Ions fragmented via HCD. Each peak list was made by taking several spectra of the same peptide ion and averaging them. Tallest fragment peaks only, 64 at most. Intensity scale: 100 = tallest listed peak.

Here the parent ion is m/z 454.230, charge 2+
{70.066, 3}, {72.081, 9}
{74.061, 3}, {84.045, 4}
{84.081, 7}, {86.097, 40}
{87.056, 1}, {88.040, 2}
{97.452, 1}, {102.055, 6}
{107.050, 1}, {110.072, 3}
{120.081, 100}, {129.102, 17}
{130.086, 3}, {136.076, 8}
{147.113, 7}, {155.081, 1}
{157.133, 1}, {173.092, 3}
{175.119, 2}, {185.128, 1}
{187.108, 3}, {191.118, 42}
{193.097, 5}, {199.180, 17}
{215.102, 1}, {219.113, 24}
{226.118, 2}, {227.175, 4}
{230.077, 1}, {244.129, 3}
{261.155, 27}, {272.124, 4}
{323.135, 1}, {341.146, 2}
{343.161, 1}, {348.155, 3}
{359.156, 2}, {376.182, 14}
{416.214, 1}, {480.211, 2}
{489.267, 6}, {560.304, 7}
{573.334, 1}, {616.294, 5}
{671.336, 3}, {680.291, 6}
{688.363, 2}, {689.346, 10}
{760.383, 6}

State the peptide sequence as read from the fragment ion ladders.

With a charge of 2+, the precursor at m/z 454.230 amounts to 906.445 Da as a neutral molecule.

Start at 19.018 (water plus a proton) and follow the y series from the C-terminus:
y1 147.113: +128.095 = K
y2 261.155: +114.042 = N
y3 376.182: +115.027 = maybe D
y4 489.267: +113.085 = L/I
y5 560.304: +71.037 = A
y6 689.346: +129.042 = E
y7 760.383: +71.037 = A
Last y ion to MH+: 147.07 = F

Series: b; read from: N-terminus; start: a proton (1.007):
b2 219.113: +218.106 = a gap that may be A + F (this step gives no order)
b3 348.155: +129.042 = E

Partial sequence: FAEAL<gap 115.027>NK. Mass does not tell L from I, so L stands for either.

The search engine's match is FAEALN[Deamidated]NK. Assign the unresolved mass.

The gap of 115.027 is N[Deamidated], calculated 115.027.
Its calculated mass is 906.445 Da, and the precursor gives 906.445.

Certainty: fairly confident, 95%
Annotated peaks:
84.045	immonium E-H2O
84.081	immonium K-NH3
86.097	immonium L/I
87.056	immonium N
102.055	immonium E
120.081	immonium F
129.102	y1-H2O
130.086	y1-NH3
147.113	y1
157.133	AL-CO internal
185.128	AL internal
191.118	a2
219.113	b2
230.077	N[Deamidated]N internal
244.129	y2-NH3
261.155	y2
272.124	AEA internal
343.161	LN[Deamidated]N internal
348.155	b3
359.156	y3-NH3
376.182	y3
489.267	y4
560.304	y5
671.336	y6-H2O
689.346	y6
760.383	y7